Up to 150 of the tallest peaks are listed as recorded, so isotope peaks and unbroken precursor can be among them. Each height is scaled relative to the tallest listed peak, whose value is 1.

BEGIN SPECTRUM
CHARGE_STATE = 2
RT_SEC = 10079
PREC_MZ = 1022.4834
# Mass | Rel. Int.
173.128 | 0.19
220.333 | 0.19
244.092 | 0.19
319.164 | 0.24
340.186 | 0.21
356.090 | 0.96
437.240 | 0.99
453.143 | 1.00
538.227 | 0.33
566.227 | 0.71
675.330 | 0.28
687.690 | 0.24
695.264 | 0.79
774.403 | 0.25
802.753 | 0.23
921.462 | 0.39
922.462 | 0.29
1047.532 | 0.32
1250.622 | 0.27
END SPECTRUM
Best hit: C(pyrocam)DPPLEVTDLFVDIQDGK (70%)
Marked peaks: 319.16 (y3), 675.33 (y6), 774.40 (y7), 921.46 (y8), 1250.62 (y11), 356.09 (b3), 453.14 (b4), 566.23 (b5), 695.26 (b6), 244.09 (int. QD), 340.19 (int. PLE), 437.24 (int. PPLE), 922.46 (y8 isotope)

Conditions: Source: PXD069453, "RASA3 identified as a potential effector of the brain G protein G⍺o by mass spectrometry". The sample comes from Mus musculus. Recorded for this sample: material: whole brain lysate immunoprecipitate; treatment: control IgG IP; extract: gel plug in-gel tryptic digest. Protease for the digest: trypsin. Instrument: Q Exactive Plus.